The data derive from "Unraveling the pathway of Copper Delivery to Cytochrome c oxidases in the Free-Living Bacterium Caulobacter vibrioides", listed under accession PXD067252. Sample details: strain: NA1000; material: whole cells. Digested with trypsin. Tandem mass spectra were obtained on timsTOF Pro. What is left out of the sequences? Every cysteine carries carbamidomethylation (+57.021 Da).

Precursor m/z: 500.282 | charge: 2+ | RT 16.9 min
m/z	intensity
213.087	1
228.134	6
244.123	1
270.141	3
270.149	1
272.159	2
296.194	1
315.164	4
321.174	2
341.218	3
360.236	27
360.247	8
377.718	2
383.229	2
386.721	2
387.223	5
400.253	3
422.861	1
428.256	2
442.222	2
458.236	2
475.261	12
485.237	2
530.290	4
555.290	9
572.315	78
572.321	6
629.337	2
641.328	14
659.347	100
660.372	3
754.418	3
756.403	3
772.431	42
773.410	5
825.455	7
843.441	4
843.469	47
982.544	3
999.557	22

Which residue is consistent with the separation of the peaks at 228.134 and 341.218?
The match is leucine or isoleucine (L/I): gap 113.084, residue mass 113.084.

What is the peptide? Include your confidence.
1. GVALSPDGKR: very high

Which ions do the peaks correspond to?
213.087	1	internal-PD
228.134	6	b3
244.123	1	unknown
270.141	3	unknown
270.149	1	unknown
272.159	2	internal-ALS
296.194	1	unknown
315.164	4	unknown
321.174	2	y6-H2O 2+
341.218	3	b4
360.236	27	y3
360.247	8	unknown
377.718	2	y7-H2O 2+
383.229	2	unknown
386.721	2	y7 2+
387.223	5	unknown
400.253	3	unknown
422.861	1	unknown
428.256	2	unknown
442.222	2	unknown
458.236	2	y4-NH3
475.261	12	y4
485.237	2	unknown
530.290	4	unknown
555.290	9	y5-NH3
572.315	78	y5
572.321	6	unknown
629.337	2	unknown
641.328	14	unknown
659.347	100	y6
660.372	3	unknown
754.418	3	y7-H2O
756.403	3	unknown
772.431	42	y7
773.410	5	unknown
825.455	7	unknown
843.441	4	unknown
843.469	47	y8
982.544	3	unknown
999.557	22	parent

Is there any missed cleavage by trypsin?
The count is 1, after K9.

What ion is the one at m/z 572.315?
The peak at m/z 572.315 is y5: the last 5 residues (PDGKR), charge 1+.